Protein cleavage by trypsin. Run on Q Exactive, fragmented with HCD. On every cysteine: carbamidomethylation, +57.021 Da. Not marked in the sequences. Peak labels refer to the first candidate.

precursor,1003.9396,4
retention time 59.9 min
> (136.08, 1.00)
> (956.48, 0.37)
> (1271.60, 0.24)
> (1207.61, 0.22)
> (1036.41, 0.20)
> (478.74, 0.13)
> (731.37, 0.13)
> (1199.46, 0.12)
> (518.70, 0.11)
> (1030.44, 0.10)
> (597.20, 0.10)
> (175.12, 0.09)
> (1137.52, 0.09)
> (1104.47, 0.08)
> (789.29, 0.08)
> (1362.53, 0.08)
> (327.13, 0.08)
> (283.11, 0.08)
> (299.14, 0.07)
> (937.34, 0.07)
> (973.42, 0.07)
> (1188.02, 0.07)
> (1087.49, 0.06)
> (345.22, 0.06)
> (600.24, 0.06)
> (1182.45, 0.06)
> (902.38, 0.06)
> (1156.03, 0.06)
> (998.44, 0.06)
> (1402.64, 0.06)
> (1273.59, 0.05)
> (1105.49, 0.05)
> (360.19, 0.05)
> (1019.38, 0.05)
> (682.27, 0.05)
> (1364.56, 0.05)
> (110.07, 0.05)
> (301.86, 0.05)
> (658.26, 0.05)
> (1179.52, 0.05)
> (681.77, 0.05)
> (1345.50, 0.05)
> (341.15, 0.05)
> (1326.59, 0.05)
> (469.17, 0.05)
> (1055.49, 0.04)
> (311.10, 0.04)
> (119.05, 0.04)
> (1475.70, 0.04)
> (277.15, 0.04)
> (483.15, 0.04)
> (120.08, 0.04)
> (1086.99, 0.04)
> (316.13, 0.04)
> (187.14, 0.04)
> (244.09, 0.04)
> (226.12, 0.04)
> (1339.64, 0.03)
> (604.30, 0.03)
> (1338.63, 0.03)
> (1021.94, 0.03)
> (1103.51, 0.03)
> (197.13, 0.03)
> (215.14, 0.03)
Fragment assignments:
175.12,y1 +R
345.22,y3 +GI
731.37,y7
956.48,y9 +PQ
478.74,y9^2+
1103.51,y10 +M[+15.9949]
1271.60,y12 +PA
1402.64,y13 +M
973.42,y17^2+
1030.44,y18^2+ +N
1086.99,y19^2+ +L
1137.52,y20^2+ +T
1188.02,y21^2+ +T
311.10,b2 +M[+15.9949]Y
483.15,b4 +GD
597.20,b5 +N
937.34,b8 +PEN
1036.41,b9 +V
1199.46,b10 +Y
1362.53,b11 +Y
1207.61,y12-CH4SO
1475.70,y14-CH4SO
998.44,y18-CH4SO^2+
1021.94,y18-NH3^2+
1179.52,y21-NH3^2+
1019.38,b9-NH3
1182.45,b10-NH3
1345.50,b11-NH3
283.11,a2
187.14,internal LT-CO
197.13,internal LT-H2O
215.14,internal LT
226.12,internal PQ
244.09,internal EN
277.15,internal YL
299.14,internal YY-CO
316.13,internal PAM[+15.9949]
327.13,internal YY
341.15,internal NPE
110.07,immonium H
136.08,immonium Y
1087.49,y19^2+ 13C
Rank 1: M[+15.9949]YGDNPENVYYYLTTLNENYHMPAM[+15.9949]PQGAEEGIR
Probability: 99%
Error: -2.4 ppm | Share of listed intensity explained: 79% | Cleavages seen: 19 of 33 | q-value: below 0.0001